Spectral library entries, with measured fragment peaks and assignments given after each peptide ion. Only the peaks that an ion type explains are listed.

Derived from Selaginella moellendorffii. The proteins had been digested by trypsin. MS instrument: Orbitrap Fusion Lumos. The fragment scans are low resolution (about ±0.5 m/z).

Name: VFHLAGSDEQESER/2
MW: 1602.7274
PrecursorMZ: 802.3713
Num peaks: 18
366.32 8 b3-18
384.31 26 b3
497.48 16 b4
568.60 27 b5
648.48 7 y5
679.64 100 y12^2
712.60 7 b7
777.78 36 y6
778.63 10 y6 M+1
793.40 42 p-18^2
892.67 13 y7
1036.63 50 y9
1037.74 25 y9 M+1
1107.68 73 y10
1108.70 55 y10 M+1
1213.81 9 b11
1220.74 27 y11
1221.89 12 y11 M+1
How sure: secure

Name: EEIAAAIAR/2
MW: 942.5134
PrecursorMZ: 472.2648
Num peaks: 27
175.23 5 y1
246.27 24 y2
259.17 4 b2
341.36 9 y3-18
359.36 32 y3
360.46 4 y3 M+1
425.31 22 b4-18
426.32 5 b4-18 M+1
430.41 45 y4
431.51 16 y4 M+1
443.32 4 b4
463.05 100 p-18^2
496.44 57 b5-18
497.41 10 b5-18 M+1
501.45 30 y5
502.40 7 y5 M+1
555.44 5 y6-17
567.42 33 b6-18
568.48 12 b6-18 M+1
572.55 27 y6
573.47 11 y6 M+1
585.47 9 b6
680.51 34 b7-18
681.53 10 b7-18 M+1
685.60 11 y7
686.66 4 y7 M+1
751.58 5 b8-18
How sure: secure

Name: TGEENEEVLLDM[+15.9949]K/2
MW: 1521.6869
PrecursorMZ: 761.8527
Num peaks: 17
409.38 14 y3
514.40 12 b5-17
522.51 18 y4
635.52 26 y5
636.42 7 y5 M+1
660.51 7 b6
734.69 30 y6
752.78 100 p-18^2
863.51 9 y7
871.57 7 b8-17
888.65 12 b8
992.76 11 y8
1001.52 10 b9
1096.78 8 b10-18
1106.89 10 y9
1114.87 19 b10
1229.70 8 b11
How sure: secure